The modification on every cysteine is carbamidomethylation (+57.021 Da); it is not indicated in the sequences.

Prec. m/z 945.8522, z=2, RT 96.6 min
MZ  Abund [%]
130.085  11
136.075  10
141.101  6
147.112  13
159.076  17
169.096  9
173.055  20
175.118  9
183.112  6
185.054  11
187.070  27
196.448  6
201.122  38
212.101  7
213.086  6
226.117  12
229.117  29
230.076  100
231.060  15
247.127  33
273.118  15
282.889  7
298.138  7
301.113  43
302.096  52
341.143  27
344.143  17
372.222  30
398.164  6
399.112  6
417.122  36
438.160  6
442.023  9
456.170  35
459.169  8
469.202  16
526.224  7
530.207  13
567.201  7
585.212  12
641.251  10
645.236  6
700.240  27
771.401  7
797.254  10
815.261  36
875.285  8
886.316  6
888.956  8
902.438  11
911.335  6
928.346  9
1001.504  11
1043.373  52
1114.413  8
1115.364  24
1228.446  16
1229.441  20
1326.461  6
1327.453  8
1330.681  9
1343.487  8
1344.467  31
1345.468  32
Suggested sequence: DGGAPAGDDEDDLDADDLD - 99%
Mods: none
Theoretical neutral mass: 1889.6923 Da
Precursor error: -1.3 ppm
Share of listed intensity explained: 51%
Cleavages seen: 11 of 18
Protein: Protein disulfide-isomerase (P4HB, A0A671TLY7)
Organism: Sparus aurata
Neutral mass: 1889.690 Da
Specificity: one end was not made by the enzyme
Peaks accounted for:
| m/z | ion |
|---|---|
| 173.06 | b(2) |
| 226.12 | internal-GAP |
| 229.12 | y(2)-H2O |
| 230.08 | b(3) |
| 247.13 | y(2) |
| 273.12 | a(4) |
| 301.11 | b(4) |
| 302.10 | internal-DAD |
| 341.14 | internal-PAGD |
| 344.14 | y(3)-H2O |
| 398.16 | b(5) |
| 417.12 | internal-GDDE |
| 456.17 | internal-PAGDD |
| 459.17 | y(4)-H2O |
| 469.20 | b(6) |
| 526.22 | b(7) |
| 530.21 | y(5)-H2O |
| 585.21 | internal-PAGDDE |
| 641.25 | b(8) |
| 645.24 | y(6)-H2O |
| 1115.36 | b(12) |
| 1228.45 | b(13) |
| 1229.44 | b(13) isotope |
| 1343.49 | b(14) |

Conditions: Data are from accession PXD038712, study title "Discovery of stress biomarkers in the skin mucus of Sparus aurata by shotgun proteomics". Origin (species): Sparus aurata. Sample conditions: material: skin mucus; treatment: hypoxia. The enzyme used for digestion was trypsin. Source instrument: Q Exactive.